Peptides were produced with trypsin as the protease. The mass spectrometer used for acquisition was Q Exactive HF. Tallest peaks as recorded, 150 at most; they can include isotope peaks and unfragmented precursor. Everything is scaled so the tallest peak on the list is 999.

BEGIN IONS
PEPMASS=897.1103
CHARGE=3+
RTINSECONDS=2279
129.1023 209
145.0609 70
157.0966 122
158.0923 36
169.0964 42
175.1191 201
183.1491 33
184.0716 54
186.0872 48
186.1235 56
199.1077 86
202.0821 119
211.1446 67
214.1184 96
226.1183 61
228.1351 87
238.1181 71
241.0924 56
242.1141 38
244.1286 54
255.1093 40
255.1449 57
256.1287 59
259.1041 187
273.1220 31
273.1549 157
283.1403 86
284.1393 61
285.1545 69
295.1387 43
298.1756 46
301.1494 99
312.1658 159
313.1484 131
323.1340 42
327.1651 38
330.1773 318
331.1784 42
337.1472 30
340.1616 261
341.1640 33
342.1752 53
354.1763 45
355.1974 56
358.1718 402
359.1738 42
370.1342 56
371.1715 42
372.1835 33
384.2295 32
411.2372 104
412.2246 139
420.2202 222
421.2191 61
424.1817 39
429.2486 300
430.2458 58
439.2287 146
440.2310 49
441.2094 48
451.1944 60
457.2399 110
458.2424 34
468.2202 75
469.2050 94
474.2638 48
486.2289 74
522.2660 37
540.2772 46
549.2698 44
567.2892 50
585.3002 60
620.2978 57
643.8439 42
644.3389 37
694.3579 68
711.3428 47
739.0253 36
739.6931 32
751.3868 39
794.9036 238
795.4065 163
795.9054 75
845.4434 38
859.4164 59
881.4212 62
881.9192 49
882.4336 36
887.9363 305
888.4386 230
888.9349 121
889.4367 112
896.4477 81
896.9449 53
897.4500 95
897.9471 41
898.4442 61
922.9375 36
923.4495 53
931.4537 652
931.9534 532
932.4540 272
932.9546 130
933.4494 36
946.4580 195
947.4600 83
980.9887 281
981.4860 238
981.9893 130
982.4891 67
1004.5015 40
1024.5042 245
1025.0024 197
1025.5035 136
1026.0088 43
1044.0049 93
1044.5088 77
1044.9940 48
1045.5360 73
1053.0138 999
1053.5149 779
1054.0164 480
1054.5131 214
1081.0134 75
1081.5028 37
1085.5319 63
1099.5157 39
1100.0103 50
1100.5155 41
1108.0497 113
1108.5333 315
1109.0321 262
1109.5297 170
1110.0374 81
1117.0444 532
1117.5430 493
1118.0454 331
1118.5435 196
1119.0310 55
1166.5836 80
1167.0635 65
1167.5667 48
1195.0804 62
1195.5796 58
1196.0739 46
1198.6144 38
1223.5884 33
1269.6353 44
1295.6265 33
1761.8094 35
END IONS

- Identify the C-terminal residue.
  R = arginine.

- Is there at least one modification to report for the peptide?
  None to report.

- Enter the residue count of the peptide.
  29 residues in total.

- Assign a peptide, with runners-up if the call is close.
  VGSGGVQGSVSGESNTALRGPATAESSAR
Probability correct: 99%

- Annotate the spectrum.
  - 175.1191: y1
- 420.2202: y4
- 620.2978: y6
- 946.4580: y10
- 643.8439: y13++
- 751.3868: y15++
- 794.9036: y16++
- 859.4164: y17++
- 887.9363: y18++
- 931.4537: y19++
- 980.9887: y20++
- 1024.5042: y21++
- 1053.0138: y22++
- 1117.0444: y23++
- 1166.5836: y24++
- 1195.0804: y25++
- 1223.5884: y26++
- 1295.6265: y28++
- 157.0966: b2
- 244.1286: b3
- 301.1494: b4
- 358.1718: b5
- 457.2399: b6
- 585.3002: b7
- 158.0923: y1-NH3
- 1085.5319: y11-NH3
- 1198.6144: y12-NH3
- 922.9375: y19-NH3++
- 1044.0049: y22-H2O++
- 1108.0497: y23-H2O++
- 1108.5333: y23-NH3++
- 226.1183: b3-H2O
- 283.1403: b4-H2O
- 340.1616: b5-H2O
- 439.2287: b6-H2O
- 567.2892: b7-H2O
- 711.3428: b9-H2O
- 129.1023: a2
- 273.1549: a4
- 330.1773: a5
- 429.2486: a6
- 145.0609: int. GS
- 169.0964: int. PA
- 184.0716: int. SN-H2O
- 186.0872: int. QG
- 202.0821: int. SN
- 214.1184: int. GGV
- 228.1351: int. VQ
- 259.1041: int. GSGG
- 285.1545: int. GVQ
- 327.1651: int. GPAT
- 342.1752: int. GGVQ
- 331.1784: a5 isotope
- 341.1640: b5-H2O isotope
- 359.1738: b5 isotope
- 440.2310: b6-H2O isotope
- 458.2424: b6 isotope
- 795.4065: y16++ isotope
- 795.9054: y16++ 2nd isotope
- 888.4386: y18++ isotope
- 888.9349: y18++ 2nd isotope
- 889.4367: y18++ 3rd isotope
- 931.9534: y19++ isotope
- 932.4540: y19++ 2nd isotope
- 932.9546: y19++ 3rd isotope
- 947.4600: y10 isotope
- 981.4860: y20++ isotope
- 981.9893: y20++ 2nd isotope
- 982.4891: y20++ 3rd isotope
- 1025.0024: y21++ isotope
- 1025.5035: y21++ 2nd isotope
- 1026.0088: y21++ 3rd isotope
- 1044.5088: y22-H2O++ isotope
- 1053.5149: y22++ isotope
- 1054.0164: y22++ 2nd isotope
- 1054.5131: y22++ 3rd isotope
- 1109.0321: y23-NH3++ isotope
- 1109.5297: y23-NH3++ 2nd isotope
- 1110.0374: y23-NH3++ 3rd isotope
- 1117.5430: y23++ isotope
- 1118.0454: y23++ 2nd isotope
- 1118.5435: y23++ 3rd isotope
- 1195.5796: y25++ isotope
- 1196.0739: y25++ 2nd isotope

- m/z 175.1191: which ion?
  m/z 175.1191 is labelled y1, which refers to the last residue (R), charge 1+.

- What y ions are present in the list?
  y1, y4, y6, y10, y13, y15, y16, y17, y18, y19, y20, y21, y22, y23, y24, y25, y26 and y28.

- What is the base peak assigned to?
  The peak at m/z 1053.0138 belongs to y22++, i.e. the last 22 residues (GSVSGESNTALRGPATAESSAR), charge 2+.